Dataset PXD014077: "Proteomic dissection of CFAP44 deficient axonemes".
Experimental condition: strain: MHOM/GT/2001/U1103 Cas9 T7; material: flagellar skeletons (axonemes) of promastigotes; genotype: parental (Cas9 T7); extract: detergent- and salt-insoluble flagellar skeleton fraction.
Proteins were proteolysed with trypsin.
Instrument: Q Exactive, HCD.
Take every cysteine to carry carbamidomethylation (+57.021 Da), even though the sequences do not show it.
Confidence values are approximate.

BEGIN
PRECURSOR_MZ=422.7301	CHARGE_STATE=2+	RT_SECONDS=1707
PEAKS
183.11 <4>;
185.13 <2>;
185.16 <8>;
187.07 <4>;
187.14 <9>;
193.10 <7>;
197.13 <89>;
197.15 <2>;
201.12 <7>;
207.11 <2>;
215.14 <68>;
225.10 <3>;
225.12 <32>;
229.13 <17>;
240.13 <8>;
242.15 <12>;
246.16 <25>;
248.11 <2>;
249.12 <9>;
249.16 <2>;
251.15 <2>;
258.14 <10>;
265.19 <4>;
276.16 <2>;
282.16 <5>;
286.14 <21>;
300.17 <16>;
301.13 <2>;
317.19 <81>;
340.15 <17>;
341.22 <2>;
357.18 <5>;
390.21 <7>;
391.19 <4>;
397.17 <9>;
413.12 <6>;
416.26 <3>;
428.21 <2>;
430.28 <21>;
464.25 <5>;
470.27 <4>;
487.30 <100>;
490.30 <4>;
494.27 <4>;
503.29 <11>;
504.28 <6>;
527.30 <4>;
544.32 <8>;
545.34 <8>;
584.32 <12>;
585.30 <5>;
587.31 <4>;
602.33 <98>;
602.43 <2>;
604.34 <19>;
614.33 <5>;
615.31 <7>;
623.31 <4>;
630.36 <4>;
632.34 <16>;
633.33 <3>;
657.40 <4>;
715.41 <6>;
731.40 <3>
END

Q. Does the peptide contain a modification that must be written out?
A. No, nothing to report.

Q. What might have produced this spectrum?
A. {"ELDGLAAR": 0.99}

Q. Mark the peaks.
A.
ion	m/z
y2	246.16
y3	317.19
y4	430.28
y5	487.30
y6	602.33
y7	715.41
y2-17	229.13
y3-17	300.17
y5-17	470.27
y6-18	584.32
y6-17	585.30
b2-18	225.12
b3-18	340.15
b4-18	397.17
a2	215.14
internal-LA	185.13
internal-LDG	286.14
internal-DGLA	357.18
Probably co-isolated: AGLTLTRN [z=2] - b3 242.15, y3 390.21, y4 503.29, y5 604.34